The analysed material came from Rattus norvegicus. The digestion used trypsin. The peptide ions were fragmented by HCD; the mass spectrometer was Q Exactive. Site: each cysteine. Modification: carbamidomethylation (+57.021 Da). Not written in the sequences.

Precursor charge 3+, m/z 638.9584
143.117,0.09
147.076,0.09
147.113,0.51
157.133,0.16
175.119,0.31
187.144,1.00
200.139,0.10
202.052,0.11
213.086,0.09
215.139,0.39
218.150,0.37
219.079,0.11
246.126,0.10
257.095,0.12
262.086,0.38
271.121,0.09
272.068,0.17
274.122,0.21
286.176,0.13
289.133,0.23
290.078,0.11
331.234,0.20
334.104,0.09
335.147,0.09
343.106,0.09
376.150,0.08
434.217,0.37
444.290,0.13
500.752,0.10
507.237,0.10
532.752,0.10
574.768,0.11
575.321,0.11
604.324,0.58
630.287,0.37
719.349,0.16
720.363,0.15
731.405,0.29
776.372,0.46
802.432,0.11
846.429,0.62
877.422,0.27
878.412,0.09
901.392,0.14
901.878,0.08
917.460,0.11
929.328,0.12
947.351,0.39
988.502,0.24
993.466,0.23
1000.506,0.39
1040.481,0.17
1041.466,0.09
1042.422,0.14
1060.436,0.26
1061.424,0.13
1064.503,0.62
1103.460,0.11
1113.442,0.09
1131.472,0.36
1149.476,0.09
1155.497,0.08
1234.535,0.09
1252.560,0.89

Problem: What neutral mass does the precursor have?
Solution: Using (m/z − 1.00728) × 3, the mass is 1913.853 Da.

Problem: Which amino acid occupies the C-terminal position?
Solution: Arginine, i.e. R.

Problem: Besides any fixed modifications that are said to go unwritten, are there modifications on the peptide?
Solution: Modifications to report: none.

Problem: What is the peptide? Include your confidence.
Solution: ICTCKPDYTGDGIVCR (99%)

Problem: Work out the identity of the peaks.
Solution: 1252.560 [y11], 604.324 [y5], 776.372 [y7], 434.217 [y3], 175.119 [y1], 877.422 [y8], 274.122 [b2], 1040.481 [y9], 719.349 [y6], 901.392 [y15 2+], 246.126 [a2], 335.147 [y2], 1234.535 [y11-H2O], 1155.497 [y10], 376.150 [internal PDY]

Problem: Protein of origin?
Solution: Stabilin-2 (Stab2, Q8CFM6), residues 445 to 460 (shared; other genes: 1).

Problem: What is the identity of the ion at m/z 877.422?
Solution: m/z 877.422, ion y8, the last 8 residues (TGDGIVCR), charge 1+.